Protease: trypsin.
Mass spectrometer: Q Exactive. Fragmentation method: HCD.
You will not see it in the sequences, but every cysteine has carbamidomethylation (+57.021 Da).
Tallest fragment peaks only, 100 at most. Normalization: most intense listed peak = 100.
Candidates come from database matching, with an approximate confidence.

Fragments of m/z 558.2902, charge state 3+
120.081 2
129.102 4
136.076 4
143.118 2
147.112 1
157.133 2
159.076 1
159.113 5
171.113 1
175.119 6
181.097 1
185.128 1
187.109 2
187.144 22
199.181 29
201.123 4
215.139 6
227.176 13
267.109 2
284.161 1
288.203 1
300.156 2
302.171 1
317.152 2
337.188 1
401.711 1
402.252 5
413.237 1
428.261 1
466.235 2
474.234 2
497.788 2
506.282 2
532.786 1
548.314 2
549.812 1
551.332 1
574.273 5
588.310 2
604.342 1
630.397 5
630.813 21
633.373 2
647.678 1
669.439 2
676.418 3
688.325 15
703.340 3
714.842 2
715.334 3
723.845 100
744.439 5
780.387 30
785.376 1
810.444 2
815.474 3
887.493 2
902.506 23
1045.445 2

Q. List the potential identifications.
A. ILADLSEEERDQVR, 99%

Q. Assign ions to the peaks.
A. 157.13 int LA-CO; 175.12 y1; 185.13 int LA; 199.18 a2; 201.12 int LS; 227.18 b2; 300.16 int LAD; 337.19 y5++; 401.71 y6++; 402.25 y3; 413.24 b4; 466.24 y7++; 574.27 y9++; 630.81 y10++; 688.33 y11++; 714.84 y12-H2O++; 715.33 y12-NH3++; 723.85 y12++; 780.39 y13++

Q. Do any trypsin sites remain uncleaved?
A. The missed-cleavage count is 1, with no cut after R10.